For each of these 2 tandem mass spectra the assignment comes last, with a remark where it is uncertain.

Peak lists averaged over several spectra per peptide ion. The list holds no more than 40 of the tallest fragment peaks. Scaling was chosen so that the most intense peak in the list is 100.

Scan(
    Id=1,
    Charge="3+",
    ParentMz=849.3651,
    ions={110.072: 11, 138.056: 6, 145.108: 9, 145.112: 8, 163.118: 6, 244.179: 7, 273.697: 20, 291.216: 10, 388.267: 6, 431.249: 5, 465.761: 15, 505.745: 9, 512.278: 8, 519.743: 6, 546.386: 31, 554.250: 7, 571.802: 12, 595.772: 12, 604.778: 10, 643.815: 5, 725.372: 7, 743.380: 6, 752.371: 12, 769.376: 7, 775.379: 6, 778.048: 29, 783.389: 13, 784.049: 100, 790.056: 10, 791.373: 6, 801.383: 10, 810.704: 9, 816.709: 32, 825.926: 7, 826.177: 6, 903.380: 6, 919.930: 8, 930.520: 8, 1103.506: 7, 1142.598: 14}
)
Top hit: (+144.10)-VMHTQC(+57.02)HST(+79.97)PDS(+79.97)AEDVRK(+144.10) - tentative; else (+144.10)-VMHTQC(+57.02)HS(+79.97)TPDS(+79.97)AEDVRK(+144.10) - tentative; else (+144.10)-VMHT(+79.97)QC(+57.02)HSTPDS(+79.97)AEDVRK(+144.10) - doubtful
The peaks do not settle the modification site.
Matched peaks for the first candidate: imm(H) = 110.072, cleaved tag = 145.108, b1 = 244.179, y3++ = 273.697, y1 = 291.216, y6++ = 431.249, y7-H3PO4++ = 465.761, y7-H2O++ = 505.745, b3 = 512.278, b7++ = 519.743, y3 = 546.386, b8-H2O++ = 554.250, y9-H3PO4++ = 571.802, b9-H3PO4++ = 604.778, parent-H3PO4+++ = 816.709, y7-H3PO4 = 930.520, y9-H3PO4 = 1142.598

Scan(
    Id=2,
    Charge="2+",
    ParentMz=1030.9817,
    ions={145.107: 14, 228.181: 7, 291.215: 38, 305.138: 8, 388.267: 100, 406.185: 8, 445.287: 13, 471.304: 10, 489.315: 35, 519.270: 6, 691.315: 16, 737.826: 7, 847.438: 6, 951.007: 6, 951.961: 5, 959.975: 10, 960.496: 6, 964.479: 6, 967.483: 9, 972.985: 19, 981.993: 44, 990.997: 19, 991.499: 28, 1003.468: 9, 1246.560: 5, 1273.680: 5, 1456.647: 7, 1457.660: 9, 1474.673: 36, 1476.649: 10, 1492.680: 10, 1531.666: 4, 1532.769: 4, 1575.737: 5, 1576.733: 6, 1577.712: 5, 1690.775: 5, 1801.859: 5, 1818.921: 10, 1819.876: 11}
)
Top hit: (+144.10)-C(+57.02)TLGDRSS(+79.97)LENDTPK(+144.10) - tentative; else (+144.10)-C(+57.02)TLGDRS(+79.97)SLENDTPK(+144.10) - doubtful
The peaks do not settle the modification site.
Matched peaks for the first candidate: cleaved tag = 145.107, y1 = 291.215, b1 = 305.138, y2 = 388.267, b2 = 406.185, y3-H2O = 471.304, y3 = 489.315, b3 = 519.270, b5 = 691.315, b12-H3PO4++ = 737.826, b6 = 847.438, y7 = 960.496, parent-H3PO4++ = 981.993, b8-H3PO4 = 1003.468, b12-H3PO4 = 1474.673, b13-H3PO4 = 1575.737, b13-H3PO4 13C = 1576.733, b13-H3PO4 13C2 = 1577.712

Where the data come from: Sample species: Mus musculus. Fragmented using HCD.